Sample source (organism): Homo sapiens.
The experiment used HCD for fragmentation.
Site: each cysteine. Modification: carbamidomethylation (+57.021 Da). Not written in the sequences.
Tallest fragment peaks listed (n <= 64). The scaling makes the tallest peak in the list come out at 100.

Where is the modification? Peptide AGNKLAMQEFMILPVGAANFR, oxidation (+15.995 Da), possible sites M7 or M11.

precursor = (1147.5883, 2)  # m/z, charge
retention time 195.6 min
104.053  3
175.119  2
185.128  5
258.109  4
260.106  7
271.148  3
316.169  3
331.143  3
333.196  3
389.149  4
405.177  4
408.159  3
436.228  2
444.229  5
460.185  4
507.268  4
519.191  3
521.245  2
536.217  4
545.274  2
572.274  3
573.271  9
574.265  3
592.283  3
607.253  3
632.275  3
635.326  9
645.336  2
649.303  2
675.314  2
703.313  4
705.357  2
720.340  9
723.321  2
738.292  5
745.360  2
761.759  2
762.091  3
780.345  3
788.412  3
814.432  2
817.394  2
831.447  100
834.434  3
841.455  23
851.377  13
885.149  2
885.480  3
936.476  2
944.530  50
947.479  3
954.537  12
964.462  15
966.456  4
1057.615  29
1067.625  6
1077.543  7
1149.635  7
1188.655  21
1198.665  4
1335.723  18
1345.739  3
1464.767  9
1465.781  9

Result: site M7, AGNKLAM(+15.99)QEFMILPVGAANFR. Localization to M7 is in line with y11 at 1188.655, y12 at 1335.723 and y13 at 1464.767; localization to M11 is not.

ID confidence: 0.90
Interpreted peaks: immonium M (104.05); y1 (175.12); internal LA (185.13); internal QE (258.11); internal QEF (405.18); internal EFM (408.16); y3 (436.23); y4 (507.27); internal EFMI (521.25); internal QEFM (536.22); y6 (635.33); y8 (831.45); y9 (944.53); y10 (1057.62); y11 (1188.66); y12 (1335.72); y13 (1464.77); y13 isotope (1465.78)